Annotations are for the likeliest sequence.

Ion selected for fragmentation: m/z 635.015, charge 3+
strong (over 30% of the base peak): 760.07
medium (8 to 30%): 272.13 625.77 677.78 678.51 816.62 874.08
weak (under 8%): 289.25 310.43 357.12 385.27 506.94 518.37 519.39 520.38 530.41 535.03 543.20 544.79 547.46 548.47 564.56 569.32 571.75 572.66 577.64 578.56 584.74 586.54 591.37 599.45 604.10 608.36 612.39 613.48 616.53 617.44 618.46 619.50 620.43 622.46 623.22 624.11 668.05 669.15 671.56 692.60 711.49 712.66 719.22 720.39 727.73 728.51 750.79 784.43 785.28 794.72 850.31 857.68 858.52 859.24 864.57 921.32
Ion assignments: 857.68 -> y8+, 586.54 -> y11++, 711.49 -> y13++, 760.07 -> y14++, 816.62 -> y15++, 874.08 -> y16++, 272.13 -> b2+, 385.27 -> b3+, 858.52 -> y8+ iso1
Sequence: (cam)-VDIPSYSVKPGQTISVR
Posterior probability: 85%
Modifications: carbamidomethylation on the N-terminus | Matched intensity: 53% | Bond coverage: 6 of 16 | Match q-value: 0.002 | Protein match: Small ribosomal subunit protein uS4 (rpsD, A6QHQ3) | Position in protein: 126-142 | Taxon: Staphylococcus aureus | Measured neutral mass: 1902.023 Da | Stretches of unproven order: S5-Y6, S7-K9, P10-R17

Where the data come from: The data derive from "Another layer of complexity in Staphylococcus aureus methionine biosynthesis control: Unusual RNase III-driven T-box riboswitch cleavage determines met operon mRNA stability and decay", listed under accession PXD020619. The biological material was derived from Staphylococcus aureus subsp. aureus str. Newman. Enzyme used for proteolysis: trypsin. How were the ions fragmented? By CID. Fragment m/z values are accurate only to about 0.5.